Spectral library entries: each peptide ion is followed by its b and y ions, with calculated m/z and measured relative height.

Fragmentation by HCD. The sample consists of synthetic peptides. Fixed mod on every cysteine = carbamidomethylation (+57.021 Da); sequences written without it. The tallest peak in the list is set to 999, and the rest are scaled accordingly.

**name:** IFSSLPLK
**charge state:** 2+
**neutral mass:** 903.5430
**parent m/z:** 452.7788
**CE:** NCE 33
m/z  relative abundance  label
147.113  150  y1
260.197  70  y2
261.160  100  b2
357.250  999  y3
470.334  80  y4
557.366  70  y5
644.398  679  y6
791.466  390  y7

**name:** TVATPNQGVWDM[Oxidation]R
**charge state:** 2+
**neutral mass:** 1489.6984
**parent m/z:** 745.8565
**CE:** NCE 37
m/z  relative abundance  label
175.119  290  y1
201.123  999  b2
272.160  380  b3
322.154  370  y2
437.181  70  y3
559.756  80  y9++
623.261  170  y4
722.329  40  y5
779.350  150  y6
907.409  60  y7
1021.452  70  y8
1118.505  140  y9
1219.552  10  y10
1290.590  20  y11

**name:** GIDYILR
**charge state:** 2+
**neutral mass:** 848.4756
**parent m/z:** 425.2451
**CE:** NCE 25
m/z  relative abundance  label
171.113  210  b2
175.119  40  y1
286.140  80  b3
288.203  50  y2
401.287  120  y3
449.203  10  b4
564.350  220  y4
679.377  999  y5

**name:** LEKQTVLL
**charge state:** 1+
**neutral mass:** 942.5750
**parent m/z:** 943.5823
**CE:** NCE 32
m/z  relative abundance  label
243.134  210  b2
371.229  250  b3
499.287  999  b4
600.335  480  b5
699.404  769  b6
701.456  330  y6
812.488  509  b7

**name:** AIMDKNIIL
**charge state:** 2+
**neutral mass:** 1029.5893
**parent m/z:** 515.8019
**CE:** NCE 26
m/z  relative abundance  label
132.102  250  y1
185.128  210  b2
245.186  130  y2
316.169  10  b3
393.713  60  b7++
423.741  20  y7++
559.291  40  b5
600.408  20  y5
673.334  180  b6
786.418  999  b7
846.475  410  y7
899.502  240  b8